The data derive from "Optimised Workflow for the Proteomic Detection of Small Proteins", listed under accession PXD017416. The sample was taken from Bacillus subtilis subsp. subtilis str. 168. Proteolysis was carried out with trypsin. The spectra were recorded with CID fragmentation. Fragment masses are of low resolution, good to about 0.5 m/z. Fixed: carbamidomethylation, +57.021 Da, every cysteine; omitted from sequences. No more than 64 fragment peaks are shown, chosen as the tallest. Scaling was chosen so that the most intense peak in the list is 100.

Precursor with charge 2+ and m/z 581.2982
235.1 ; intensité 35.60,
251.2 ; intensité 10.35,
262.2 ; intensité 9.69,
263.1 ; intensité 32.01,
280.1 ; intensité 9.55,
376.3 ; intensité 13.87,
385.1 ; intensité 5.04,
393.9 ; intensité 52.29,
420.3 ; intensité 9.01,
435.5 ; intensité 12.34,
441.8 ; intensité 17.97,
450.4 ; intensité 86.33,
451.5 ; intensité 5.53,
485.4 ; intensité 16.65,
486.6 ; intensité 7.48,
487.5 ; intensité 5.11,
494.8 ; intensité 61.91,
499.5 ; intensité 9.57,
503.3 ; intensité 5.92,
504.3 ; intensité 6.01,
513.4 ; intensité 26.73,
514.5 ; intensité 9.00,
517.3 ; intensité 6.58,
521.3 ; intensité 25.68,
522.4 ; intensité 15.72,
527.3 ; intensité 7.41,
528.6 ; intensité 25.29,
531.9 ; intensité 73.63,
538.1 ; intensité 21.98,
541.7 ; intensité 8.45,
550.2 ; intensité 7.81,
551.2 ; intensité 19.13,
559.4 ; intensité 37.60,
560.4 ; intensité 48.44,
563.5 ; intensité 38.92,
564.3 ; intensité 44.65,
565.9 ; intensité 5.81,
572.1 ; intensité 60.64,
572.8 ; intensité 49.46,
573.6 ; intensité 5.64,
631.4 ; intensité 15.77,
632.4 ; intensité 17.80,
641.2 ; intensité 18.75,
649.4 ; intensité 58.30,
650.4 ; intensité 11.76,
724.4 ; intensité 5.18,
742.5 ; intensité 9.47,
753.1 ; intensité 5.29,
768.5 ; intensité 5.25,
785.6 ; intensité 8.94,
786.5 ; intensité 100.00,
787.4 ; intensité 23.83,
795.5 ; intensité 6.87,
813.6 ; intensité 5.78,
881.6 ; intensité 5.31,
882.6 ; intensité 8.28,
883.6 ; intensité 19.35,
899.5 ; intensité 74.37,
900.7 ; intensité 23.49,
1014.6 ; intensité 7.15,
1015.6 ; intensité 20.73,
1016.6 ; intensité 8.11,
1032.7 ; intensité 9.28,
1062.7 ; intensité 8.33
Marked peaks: 262.2 is y2 +DK, 420.3 is y4 +AS, 521.3 is y5 +T, 649.4 is y6 +Q, 786.5 is y7 +H, 393.9 is y7++, 899.5 is y8 +L, 450.4 is y8++, 1062.7 is y9 +Y, 531.9 is y9++, 263.1 is b2 +VY, 376.3 is b3 +L, 513.4 is b4 +H, 742.5 is b6 +QT, 813.6 is b7 +A, 1015.6 is b9 +SD, 503.3 is y5-H2O, 504.3 is y5-NH3, 631.4 is y6-H2O, 768.5 is y7-H2O, 881.6 is y8-H2O, 724.4 is b6-H2O, 795.5 is b7-H2O, 883.6 is b8-NH3, 235.1 is a2, 485.4 is a4, 882.6 is b8-H2O or y8-NH3, 572.1 is precursor-H2O++, 514.5 is b4 M+1, 650.4 is y6 M+1, 787.4 is y7 M+1, 900.7 is y8 M+1, 1016.6 is b9 M+1
What it could be:
  VYLHQTASDK - 99%
Matched intensity: 61%; From protein: UDP-N-acetylmuramoylalanine--D-glutamate ligase (murD, Q03522); Position in protein: 211-220; Species: Bacillus subtilis